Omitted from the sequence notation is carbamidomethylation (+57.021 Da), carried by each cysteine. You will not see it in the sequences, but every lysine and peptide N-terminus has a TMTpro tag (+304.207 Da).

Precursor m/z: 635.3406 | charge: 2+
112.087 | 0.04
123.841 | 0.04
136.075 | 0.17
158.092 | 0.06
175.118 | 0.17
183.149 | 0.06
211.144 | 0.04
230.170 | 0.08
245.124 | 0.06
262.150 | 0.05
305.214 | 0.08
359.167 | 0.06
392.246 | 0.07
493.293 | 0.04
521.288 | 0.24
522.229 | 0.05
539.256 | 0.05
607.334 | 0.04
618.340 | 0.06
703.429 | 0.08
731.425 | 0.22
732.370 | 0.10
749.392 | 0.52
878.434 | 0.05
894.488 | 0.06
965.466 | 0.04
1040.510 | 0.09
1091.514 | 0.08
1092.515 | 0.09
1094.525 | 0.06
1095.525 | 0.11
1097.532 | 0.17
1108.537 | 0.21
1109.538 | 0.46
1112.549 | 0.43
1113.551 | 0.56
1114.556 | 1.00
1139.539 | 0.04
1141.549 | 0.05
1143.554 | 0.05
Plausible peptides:
1. SEPIYNSR (confidence 0.99)
Calculated mass: 1268.6686 Da; Error: -1.5 ppm; Matched intensity: 37%; Source protein: Keratinocyte proline-rich protein (KPRP, Q5T749); Residues: 301-308; Species: Homo sapiens; Precursor neutral mass: 1268.667 Da
Peak labels:
- imm. R-NH3, 112.087
- imm. Y, 136.075
- y(1)-NH3+, 158.092
- y(1)+, 175.118
- y(2)-NH3+, 245.124
- y(2)+, 262.150
- tag ion, 305.214
- y(3)-NH3+, 359.167
- b(1)+, 392.246
- a(2)+, 493.293
- b(2)+, 521.288
- y(4)-NH3+, 522.229
- y(4)+, 539.256
- b(3)+, 618.340
- a(4)+, 703.429
- b(4)+, 731.425
- y(6)-NH3+, 732.370
- y(6)+, 749.392
- y(7)+, 878.434
- b(5)+, 894.488

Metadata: The biological material was derived from Homo sapiens. The protease used was trypsin. Spectra from Orbitrap Exploris 480, fragmentation method HCD.